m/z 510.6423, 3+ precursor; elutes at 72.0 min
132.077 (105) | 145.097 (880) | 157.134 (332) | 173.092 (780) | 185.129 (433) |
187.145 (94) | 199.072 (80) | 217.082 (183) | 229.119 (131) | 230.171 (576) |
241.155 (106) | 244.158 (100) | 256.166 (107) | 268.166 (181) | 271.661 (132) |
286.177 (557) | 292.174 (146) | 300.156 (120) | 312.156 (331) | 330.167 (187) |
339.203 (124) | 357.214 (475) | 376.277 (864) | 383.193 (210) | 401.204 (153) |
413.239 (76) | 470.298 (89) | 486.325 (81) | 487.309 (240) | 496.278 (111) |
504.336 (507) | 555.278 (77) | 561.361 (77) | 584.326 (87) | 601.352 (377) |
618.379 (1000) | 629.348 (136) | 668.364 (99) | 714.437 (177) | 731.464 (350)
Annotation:
m/z 145.097: a(2)
m/z 157.134: AL-28 internal
m/z 173.092: b(2)
m/z 185.129: AL internal
m/z 199.072: DT-18 internal
m/z 217.082: DT internal
m/z 229.119: ID internal
m/z 230.171: whole tag
m/z 244.158: y(2)-17^2+
m/z 256.166: ALA internal
m/z 268.166: b(3)-18
m/z 286.177: b(3)
m/z 300.156: AID internal
m/z 312.156: IDT-18 internal
m/z 330.167: IDT internal
m/z 339.203: b(4)-18
m/z 357.214: b(4)
m/z 376.277: y(1)
m/z 401.204: AIDT internal
m/z 413.239: LAID internal
m/z 470.298: b(5)
m/z 486.325: y(2)-18
m/z 487.309: y(2)-17
m/z 504.336: y(2)
m/z 601.352: y(3)-17
m/z 618.379: y(3)
m/z 668.364: b(7)-18
m/z 714.437: y(4)-17
m/z 731.464: y(4)
Possible sequences:
- TALAIDTIINQK(tmt) - almost certain
Chemical formula: C65[13C]4H121N16[15N]O21
Calculated monoisotopic mass: 1528.9027 Da
Error: +1.5 ppm
Share of listed intensity explained: 88%
Bond coverage: 8 of 11
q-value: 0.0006
Protein: ATP synthase subunit alpha, mitochondrial (blw, P35381)
Location: 218-229
Observed mass: 1528.905 Da
Stretches of unproven order: T1-A2, D6-I8

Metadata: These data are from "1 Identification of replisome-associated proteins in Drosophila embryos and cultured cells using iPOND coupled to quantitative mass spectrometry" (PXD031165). Biological source: Drosophila melanogaster. Sample details: extract: iPOND streptavidin pull-down of EdU-labelled nascent chromatin; multiplexed conditions: EdU pulse and thymidine chase replicates. Protease used: trypsin. These are HCD spectra.